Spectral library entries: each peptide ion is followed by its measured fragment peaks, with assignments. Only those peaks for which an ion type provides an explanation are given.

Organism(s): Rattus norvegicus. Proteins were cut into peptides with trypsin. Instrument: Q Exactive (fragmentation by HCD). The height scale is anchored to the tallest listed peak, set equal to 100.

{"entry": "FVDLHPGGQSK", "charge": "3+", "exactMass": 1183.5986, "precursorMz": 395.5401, "data": [[147.113, 9, "y1"], [219.149, 54, "a2"], [234.146, 8, "y2"], [247.143, 5, "b2"], [340.162, 11, "int(PGGQ)"], [366.177, 24, "int(DLH)"], [419.229, 6, "y4"], [427.194, 8, "int(PGGQS)"], [465.246, 9, "int(VDLH)"], [469.738, 3, "y9²⁺"], [476.245, 18, "y5"], [555.287, 8, "y6-H2O"], [556.281, 5, "y6-NH3"], [573.299, 100, "y6"], [692.360, 3, "y7-H2O"], [710.365, 5, "y7"], [823.434, 6, "y8"]]}
ID confidence: 99%

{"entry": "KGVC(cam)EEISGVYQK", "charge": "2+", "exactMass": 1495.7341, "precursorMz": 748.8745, "data": [[147.113, 61, "y1"], [186.123, 9, "b2"], [257.160, 50, "y2-H2O"], [258.144, 59, "y2-NH3"], [267.181, 17, "b3-H2O"], [275.171, 38, "y2"], [285.192, 24, "b3"], [292.128, 39, "int(YQ)"], [419.120, 9, "int(C(cam)EE)"], [438.235, 78, "y3"], [445.222, 13, "b4"], [574.262, 13, "b5"], [594.324, 17, "y5"], [681.350, 35, "y6"], [703.306, 18, "b6"], [740.365, 13, "precursor-NH3²⁺"], [794.437, 13, "y7"], [816.395, 38, "b7"], [903.431, 12, "b8"], [923.474, 15, "y8"], [960.446, 47, "b9"], [1031.511, 9, "a10"], [1052.519, 17, "y9"], [1059.513, 100, "b10"], [1212.533, 33, "y10"], [1222.577, 53, "b11"], [1350.621, 19, "b12"], [1351.607, 18, "y12-NH3"], [1368.638, 36, "y12"]]}
ID confidence: 99%

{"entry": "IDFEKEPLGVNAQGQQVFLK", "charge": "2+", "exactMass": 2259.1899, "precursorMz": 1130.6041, "data": [[147.113, 15, "y1"], [229.119, 16, "b2"], [240.134, 33, "int(EK-H2O)"], [249.125, 6, "int(FE-CO)"], [258.145, 18, "int(EK)"], [260.198, 14, "y2"], [277.119, 22, "int(FE)"], [376.189, 24, "b3"], [392.146, 14, "int(DFE)"], [407.265, 31, "y3"], [477.234, 11, "a4"], [505.228, 34, "b4"], [506.330, 9, "y4"], [534.255, 12, "int(FEKE)"], [615.308, 6, "b5-H2O"], [633.321, 18, "b5"], [744.358, 37, "b6-H2O"], [745.351, 23, "b6-NH3"], [762.364, 100, "b6"], [819.474, 18, "y7"], [859.424, 7, "b7"], [947.521, 8, "y8"], [972.504, 12, "b8"], [1018.554, 12, "y9"], [1128.584, 11, "b10"], [1231.682, 6, "y11"], [1288.692, 27, "y12"], [1289.704, 34, "y12+i"], [1481.812, 7, "y14-NH3"], [1498.842, 91, "y14"], [1609.850, 6, "y15-H2O"], [1610.843, 13, "y15-NH3"], [1627.858, 17, "y15"]]}
ID confidence: 99%